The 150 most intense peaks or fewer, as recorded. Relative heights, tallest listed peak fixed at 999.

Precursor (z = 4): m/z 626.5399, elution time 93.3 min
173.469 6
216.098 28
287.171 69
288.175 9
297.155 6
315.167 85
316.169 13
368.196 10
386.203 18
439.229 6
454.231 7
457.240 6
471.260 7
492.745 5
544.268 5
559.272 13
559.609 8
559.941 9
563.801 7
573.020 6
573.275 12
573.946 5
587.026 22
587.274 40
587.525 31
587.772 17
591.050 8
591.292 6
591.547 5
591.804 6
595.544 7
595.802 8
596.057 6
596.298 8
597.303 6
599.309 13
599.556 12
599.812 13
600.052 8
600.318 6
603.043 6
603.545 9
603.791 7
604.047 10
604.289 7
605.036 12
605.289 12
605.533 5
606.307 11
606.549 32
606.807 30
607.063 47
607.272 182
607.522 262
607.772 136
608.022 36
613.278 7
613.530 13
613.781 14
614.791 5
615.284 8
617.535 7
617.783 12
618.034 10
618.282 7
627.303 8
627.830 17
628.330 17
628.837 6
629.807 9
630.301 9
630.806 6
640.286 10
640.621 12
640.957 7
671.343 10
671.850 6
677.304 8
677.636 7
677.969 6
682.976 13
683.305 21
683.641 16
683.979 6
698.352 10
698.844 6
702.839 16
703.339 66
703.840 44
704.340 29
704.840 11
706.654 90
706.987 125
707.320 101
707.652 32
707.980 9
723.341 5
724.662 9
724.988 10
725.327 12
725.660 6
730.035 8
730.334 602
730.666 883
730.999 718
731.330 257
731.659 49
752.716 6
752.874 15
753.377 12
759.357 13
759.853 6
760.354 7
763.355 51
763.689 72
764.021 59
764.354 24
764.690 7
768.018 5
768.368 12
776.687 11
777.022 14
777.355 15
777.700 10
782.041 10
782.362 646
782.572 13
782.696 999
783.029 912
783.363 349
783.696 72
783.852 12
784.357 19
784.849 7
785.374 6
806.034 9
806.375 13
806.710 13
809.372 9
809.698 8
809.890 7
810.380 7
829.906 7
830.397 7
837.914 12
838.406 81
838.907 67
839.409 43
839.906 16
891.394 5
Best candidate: SAGVAAQHSQC[+57.0215]FAAWYGHC[+57.0215]PGLK
Conf.: highly likely, 90%
Modifications: carbamidomethylation on C11 and carbamidomethylation on C19; Elemental formula: C110H159N33O31S2; Calculated monoisotopic mass: 2502.1321 Da; Cleavages seen: 10 of 22; Source protein: Pyruvate dehydrogenase E1 component subunit beta, mitochondrial (Pdhb, Q9D051); Taxon: Mus musculus; Measured neutral mass: 2502.130 Da
Peak annotations: 782.696 = y21³⁺ 13C | 783.029 = y21³⁺ 13C2 | 730.666 = y19³⁺ 13C | 730.999 = y19³⁺ 13C2 | 782.362 = y21³⁺ | 730.334 = y19³⁺ | 783.363 = y21³⁺ 13C3 | 731.330 = y19³⁺ 13C3 | 706.987 = y18³⁺ 13C | 707.320 = y18³⁺ 13C2 | 706.654 = y18³⁺ | 315.167 = b4 | 763.689 = y20³⁺ 13C | 287.171 = a4 | 764.021 = y20³⁺ 13C2 | 763.355 = y20³⁺ | 587.274 = y21⁴⁺ 13C | 707.652 = y18³⁺ 13C3 | 587.525 = y21⁴⁺ 13C2 | 216.098 = b3 | 764.354 = y20³⁺ 13C3 | 587.026 = y21⁴⁺ | 683.305 = y17³⁺ 13C | 784.357 = y13²⁺ 13C | 386.203 = b5 | 587.772 = y21⁴⁺ 13C3 | 683.641 = y17³⁺ 13C2 | 316.169 = b4 13C | 806.375 = y22³⁺ 13C | 682.976 = y17³⁺ | 559.272 = y9²⁺ | 806.710 = y22³⁺ 13C2 | 783.852 = y13²⁺ | 640.621 = y16³⁺ 13C | 640.286 = y16³⁺ | 368.196 = b5-H2O | 288.175 = a4 13C | 806.034 = y22³⁺ | 640.957 = y16³⁺ 13C2 | 297.155 = b4-H2O | 457.240 = b6 | 439.229 = b6-H2O | 683.979 = y17³⁺ 13C3 | 891.394 = y15²⁺

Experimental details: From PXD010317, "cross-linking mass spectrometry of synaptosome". Sample: Mus musculus. Sample details: run type: fraction series; strain: C57BL/6; material: hippocampus; extract: synaptosome fraction; treatment: DSSO cross-linking; fraction: SCX fraction 19. The protease here was trypsin. The instrument was LTQ Orbitrap Elite, and the fragmentation method was CID.